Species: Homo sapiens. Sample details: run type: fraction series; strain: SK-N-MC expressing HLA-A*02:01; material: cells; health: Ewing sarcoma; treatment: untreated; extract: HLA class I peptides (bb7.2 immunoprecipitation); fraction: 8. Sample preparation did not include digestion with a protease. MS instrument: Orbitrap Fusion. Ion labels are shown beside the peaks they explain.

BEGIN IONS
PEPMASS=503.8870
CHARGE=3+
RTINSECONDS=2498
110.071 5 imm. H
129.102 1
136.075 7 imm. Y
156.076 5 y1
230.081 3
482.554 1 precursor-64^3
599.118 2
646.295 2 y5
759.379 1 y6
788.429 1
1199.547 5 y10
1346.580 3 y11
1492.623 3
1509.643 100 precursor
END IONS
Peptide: YM(ox)DTSHLFNTQH
Match confidence: 0.90
Other candidates: none close
Error: +2.5 ppm | Explained intensity: 93% | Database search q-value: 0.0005 | From protein: Protein PRRC2C (PRRC2C, Q9Y520) | Species: Homo sapiens | Order not shown by the fragments: D3-H6, F8-Q11